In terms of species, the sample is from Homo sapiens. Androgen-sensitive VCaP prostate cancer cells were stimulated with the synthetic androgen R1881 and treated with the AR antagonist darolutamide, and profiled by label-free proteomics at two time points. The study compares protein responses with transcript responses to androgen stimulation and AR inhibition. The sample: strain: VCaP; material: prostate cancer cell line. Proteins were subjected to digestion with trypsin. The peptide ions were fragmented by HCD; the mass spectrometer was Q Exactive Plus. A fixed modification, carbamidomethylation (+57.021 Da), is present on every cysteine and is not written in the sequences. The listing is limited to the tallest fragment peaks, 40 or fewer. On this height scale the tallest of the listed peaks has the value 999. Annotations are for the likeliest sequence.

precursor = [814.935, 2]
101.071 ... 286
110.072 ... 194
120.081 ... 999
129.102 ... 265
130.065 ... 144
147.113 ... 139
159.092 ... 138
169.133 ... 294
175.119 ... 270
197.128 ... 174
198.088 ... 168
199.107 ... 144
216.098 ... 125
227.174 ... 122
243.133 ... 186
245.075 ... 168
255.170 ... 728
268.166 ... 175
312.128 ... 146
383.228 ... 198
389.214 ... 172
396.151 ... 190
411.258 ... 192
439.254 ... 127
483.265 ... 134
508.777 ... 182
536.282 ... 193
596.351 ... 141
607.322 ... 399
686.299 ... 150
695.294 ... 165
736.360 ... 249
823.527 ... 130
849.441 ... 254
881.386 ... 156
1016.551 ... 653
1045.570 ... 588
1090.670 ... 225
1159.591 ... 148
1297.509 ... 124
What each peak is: 147.113: y1+ +K, 389.214: y4+ +GNA, 536.282: y5+ +F, 607.322: y6+ +A, 736.360: y7+ +E, 849.441: y8+ +L, 1045.570: y10+ +PV, 255.170: b2+ +(fo)-LL, 383.228: b3+ +Q, 129.102: y1-H2O+, 227.174: a2+, 169.133: internal PV-CO, 197.128: internal PV, 198.088: internal QS-H2O, 216.098: internal QS, 243.133: internal LE, 439.254: internal PVLE, 101.071: imm. Q, 120.081: imm. F
Leading candidate: (fo)-LLQSNPVLEAFGNAK
Posterior probability: 0.85
Other candidates: none of these, probability 0.15
PTMs: formylation on the N-terminus
Molecular formula: C73H117N19O23
Theoretical neutral mass: 1627.8570 Da
Matched intensity: 59%
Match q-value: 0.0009
Precursor neutral mass: 1627.855 Da
Order taken from the database: L1-L2, S4-N5, P6-V7, G12-A14